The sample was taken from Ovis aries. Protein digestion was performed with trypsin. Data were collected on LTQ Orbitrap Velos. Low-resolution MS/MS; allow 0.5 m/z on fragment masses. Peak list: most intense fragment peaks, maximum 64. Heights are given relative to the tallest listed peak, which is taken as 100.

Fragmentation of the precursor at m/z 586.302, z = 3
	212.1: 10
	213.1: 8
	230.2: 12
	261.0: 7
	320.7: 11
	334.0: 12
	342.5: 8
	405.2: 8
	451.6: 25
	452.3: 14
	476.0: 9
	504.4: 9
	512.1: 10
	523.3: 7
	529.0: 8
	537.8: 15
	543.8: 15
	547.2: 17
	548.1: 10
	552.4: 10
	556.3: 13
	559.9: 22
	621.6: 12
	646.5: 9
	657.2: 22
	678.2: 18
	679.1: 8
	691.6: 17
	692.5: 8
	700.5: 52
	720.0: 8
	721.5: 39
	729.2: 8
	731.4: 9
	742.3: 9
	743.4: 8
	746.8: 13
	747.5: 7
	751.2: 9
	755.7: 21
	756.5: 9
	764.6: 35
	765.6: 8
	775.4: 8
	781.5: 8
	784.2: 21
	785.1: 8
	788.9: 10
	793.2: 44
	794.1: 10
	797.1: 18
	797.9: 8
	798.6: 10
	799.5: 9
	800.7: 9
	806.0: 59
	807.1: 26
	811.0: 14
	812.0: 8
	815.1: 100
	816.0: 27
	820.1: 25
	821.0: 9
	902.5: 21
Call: KTKPYIQVDVGGGQTK with a calcium ion in place of two protons (+37.947 Da) (unlocalised)
Confidence: 90%
Labelled peaks:
  547.2 y6
  646.5 y7
  700.5 y13²⁺
  764.6 y14²⁺
  815.1 y15²⁺
  230.2 b2
  731.4 b6
  556.3 b9²⁺
  806.0 b15²⁺
  212.1 b2-H2O
  691.6 b13²⁺ or y13-H2O²⁺